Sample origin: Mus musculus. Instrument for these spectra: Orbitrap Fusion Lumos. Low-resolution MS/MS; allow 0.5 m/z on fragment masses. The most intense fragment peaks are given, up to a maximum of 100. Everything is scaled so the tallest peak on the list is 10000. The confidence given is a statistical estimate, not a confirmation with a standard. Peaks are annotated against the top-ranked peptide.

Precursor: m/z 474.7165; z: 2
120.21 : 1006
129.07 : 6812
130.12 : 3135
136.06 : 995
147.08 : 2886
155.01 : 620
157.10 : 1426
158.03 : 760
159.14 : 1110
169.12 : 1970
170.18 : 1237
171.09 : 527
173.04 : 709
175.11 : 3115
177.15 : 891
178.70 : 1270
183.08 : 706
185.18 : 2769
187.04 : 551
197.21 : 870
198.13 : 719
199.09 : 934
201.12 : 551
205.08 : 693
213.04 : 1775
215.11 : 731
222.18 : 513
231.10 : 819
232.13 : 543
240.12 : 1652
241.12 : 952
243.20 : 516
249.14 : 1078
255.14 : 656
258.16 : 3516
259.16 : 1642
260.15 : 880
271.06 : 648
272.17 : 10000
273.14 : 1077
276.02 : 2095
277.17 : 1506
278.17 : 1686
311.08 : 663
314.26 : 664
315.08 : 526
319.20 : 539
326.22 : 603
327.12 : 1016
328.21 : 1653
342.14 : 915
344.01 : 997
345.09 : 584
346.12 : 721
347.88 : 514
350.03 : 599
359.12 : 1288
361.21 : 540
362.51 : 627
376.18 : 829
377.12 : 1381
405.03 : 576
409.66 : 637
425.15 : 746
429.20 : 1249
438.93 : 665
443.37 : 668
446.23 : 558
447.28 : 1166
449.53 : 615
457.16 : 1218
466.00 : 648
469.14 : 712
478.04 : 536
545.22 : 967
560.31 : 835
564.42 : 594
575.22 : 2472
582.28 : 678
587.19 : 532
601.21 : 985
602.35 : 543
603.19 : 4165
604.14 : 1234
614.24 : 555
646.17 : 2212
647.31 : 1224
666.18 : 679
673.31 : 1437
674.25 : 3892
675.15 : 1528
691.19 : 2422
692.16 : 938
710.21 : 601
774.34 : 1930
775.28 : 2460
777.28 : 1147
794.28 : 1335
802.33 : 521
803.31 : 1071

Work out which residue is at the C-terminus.
Lysine (K).

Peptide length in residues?
Its length is 7 residues.

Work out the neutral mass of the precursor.
Result 947.418 Da; calc: (m/z − 1.00728) × 2.

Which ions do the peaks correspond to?
120.21 is immonium F; 129.07 is y1-H2O; 147.08 is y1; 240.12 is b2-H2O; 258.16 is b2; 278.17 is y2; 327.12 is b3-H3PO4; 673.31 is y5-H2O; 691.19 is y5; 692.16 is y5 iso1; 803.31 is y6-NH3

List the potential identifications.
KES[Phospho]VFMK
Probability: 0.98
Close rivals: nothing close

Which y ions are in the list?
y1, y2 and y5.